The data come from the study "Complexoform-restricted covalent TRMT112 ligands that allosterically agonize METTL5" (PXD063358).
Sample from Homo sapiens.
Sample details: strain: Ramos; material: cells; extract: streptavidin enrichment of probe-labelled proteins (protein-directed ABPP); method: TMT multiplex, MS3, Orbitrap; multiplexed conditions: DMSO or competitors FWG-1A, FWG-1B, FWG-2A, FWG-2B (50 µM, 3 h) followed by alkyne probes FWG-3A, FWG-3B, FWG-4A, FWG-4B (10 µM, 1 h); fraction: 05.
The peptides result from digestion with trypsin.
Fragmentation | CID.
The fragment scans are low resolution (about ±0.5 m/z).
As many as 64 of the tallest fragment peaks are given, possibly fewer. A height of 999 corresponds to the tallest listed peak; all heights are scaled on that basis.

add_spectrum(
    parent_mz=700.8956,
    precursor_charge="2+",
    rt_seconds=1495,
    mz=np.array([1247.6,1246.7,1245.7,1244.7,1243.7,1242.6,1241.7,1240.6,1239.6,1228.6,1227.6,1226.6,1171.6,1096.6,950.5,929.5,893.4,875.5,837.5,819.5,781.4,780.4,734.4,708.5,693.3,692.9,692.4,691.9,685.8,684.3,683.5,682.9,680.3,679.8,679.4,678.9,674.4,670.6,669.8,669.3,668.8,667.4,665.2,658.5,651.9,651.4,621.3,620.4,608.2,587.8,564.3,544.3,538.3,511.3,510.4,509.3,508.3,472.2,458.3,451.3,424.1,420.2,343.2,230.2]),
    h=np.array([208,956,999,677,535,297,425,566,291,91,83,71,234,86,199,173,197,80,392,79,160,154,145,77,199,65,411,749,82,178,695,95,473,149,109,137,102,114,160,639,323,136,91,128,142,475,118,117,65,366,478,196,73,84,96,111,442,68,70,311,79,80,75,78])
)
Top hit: (+304.21)-GSDESIGK(+304.21) (confident)
PTMs: a TMTpro tag on the N-terminus and a TMTpro tag on K8; Formula: C47[13C]14H103N11[15N]4O21; Mass error: -2.7 ppm; Matched intensity: 23%; Cleavages seen: 5 of 7; Protein match: Protein NEDD1 (NEDD1, Q8NHV4); Position in protein: 422-429; Species: Homo sapiens
Peaks accounted for: y1 = 451.3; y2 = 508.3; y2 isotope = 509.3; b3 = 564.3; y3 = 621.3; parent-H2O²⁺ = 691.9; b4 = 693.3; y4 = 708.5; b5 = 780.4; y5-H2O = 819.5; y5 = 837.5; b6-H2O = 875.5; b6 = 893.4; b7 = 950.5